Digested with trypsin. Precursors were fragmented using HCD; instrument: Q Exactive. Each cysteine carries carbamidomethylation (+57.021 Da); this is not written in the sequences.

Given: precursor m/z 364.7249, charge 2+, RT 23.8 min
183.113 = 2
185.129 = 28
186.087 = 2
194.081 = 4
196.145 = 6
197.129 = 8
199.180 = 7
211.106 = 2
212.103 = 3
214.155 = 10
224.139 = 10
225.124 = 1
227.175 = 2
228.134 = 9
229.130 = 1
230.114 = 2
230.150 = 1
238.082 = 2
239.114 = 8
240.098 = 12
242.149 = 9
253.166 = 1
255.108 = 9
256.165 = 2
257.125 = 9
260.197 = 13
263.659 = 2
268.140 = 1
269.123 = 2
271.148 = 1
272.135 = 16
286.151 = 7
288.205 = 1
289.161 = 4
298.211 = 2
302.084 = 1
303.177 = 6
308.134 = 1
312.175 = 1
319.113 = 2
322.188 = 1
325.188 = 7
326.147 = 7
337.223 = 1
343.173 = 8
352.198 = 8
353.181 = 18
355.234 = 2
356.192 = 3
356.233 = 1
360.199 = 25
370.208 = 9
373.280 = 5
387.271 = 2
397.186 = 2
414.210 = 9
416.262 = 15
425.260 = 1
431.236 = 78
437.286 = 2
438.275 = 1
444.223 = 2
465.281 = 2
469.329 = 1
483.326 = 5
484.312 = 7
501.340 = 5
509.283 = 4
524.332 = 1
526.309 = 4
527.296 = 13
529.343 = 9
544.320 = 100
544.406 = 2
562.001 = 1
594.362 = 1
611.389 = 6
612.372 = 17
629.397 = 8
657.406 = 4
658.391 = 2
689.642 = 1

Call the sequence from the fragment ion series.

With a charge of 2+, the precursor at m/z 364.7249 amounts to 727.435 Da as a neutral molecule.

Take water plus a proton (19.018) as the start and read the y series from the C-terminus:
y2 289.161: +270.143 = maybe N + R; order not shown
y3 360.199: +71.038 = A
y4 431.236: +71.037 = A
y5 544.320: +113.084 = L/I
y6 657.406: +113.086 = L/I
Last y -> MH+ (whole peptide): 71.04 = A

b-ion ladder, read starting at the N-terminus, from a single proton (1.007):
b2 185.129: +184.122 = maybe A + L/I; order not shown
b3 298.211: +113.082 = L/I

That gives ALLAA[270.143 Da]; these steps do not settle the rest. L = Leu or Ile.

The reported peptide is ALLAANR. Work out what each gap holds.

NR weighs 270.144, for the gap of 270.143.
Total: 727.434 Da calculated, 727.435 Da from the precursor.

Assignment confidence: very high
Annotation: 185.13 is b2 | 186.09 is internal-AN | 199.18 is internal-LL-CO | 227.18 is internal-LL | 256.17 is internal-LAA | 257.13 is internal-AAN | 272.14 is y2-NH3 | 289.16 is y2 | 298.21 is b3 | 343.17 is y3-NH3 | 360.20 is y3 | 370.21 is internal-LAAN | 414.21 is y4-NH3 | 431.24 is y4 | 527.30 is y5-NH3 | 544.32 is y5 | 657.41 is y6